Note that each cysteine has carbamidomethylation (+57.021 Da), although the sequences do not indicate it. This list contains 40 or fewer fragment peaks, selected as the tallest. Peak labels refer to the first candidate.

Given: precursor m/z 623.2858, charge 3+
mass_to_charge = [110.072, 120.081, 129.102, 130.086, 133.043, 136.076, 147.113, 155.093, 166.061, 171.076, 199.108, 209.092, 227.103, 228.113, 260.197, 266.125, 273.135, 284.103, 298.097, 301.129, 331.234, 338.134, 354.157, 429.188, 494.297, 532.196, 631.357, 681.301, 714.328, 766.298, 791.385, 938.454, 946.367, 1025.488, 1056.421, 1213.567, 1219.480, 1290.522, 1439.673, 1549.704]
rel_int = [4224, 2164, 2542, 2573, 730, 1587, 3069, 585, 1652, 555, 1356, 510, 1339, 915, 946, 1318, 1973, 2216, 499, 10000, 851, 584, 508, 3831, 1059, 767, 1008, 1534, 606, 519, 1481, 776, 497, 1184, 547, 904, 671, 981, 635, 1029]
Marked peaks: y1+ +K = 147.113, y2+ +I = 260.197, y3+ +A = 331.234, y4+ +Y = 494.297, y5+ +H = 631.357, y6+ +C = 791.385, y7+ +F = 938.454, y8+ +S = 1025.488, y10+ +ST = 1213.567, y12+ +PE = 1439.673, b2+ +YH = 301.129, b3+ +Q = 429.188, y1-H2O+ = 129.102, y1-NH3+ = 130.086, y13-H2O+ = 1549.704, b10-H2O+ = 1219.480, a2+ = 273.135, internal PE-CO = 199.108, internal PE-H2O = 209.092, internal PE = 227.103, internal HQ = 266.125, internal CH = 298.097, internal SFCH = 532.196, immonium H = 110.072, immonium F = 120.081, immonium C(cam) = 133.043, immonium Y = 136.076
Likeliest peptide: YHQPESTSFCHYAIK (confident)
Modified residues: only the fixed ones; Molecular formula: C84H118N22O25S; Precursor error: -0.2 ppm; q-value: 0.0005; Measured neutral mass: 1866.836 Da

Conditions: The study's record names Spodoptera frugiperda and Trichoplusia ni. Recorded for this sample: strain: Sf21; material: cells; extract: tryptic peptides, high pH reversed-phase prefractionated; method: MaxQuant Andromeda peak list, HCD FTMS. Digest: trypsin. Processing: isotope clusters collapsed and converted to charge 1; other peaks left as measured.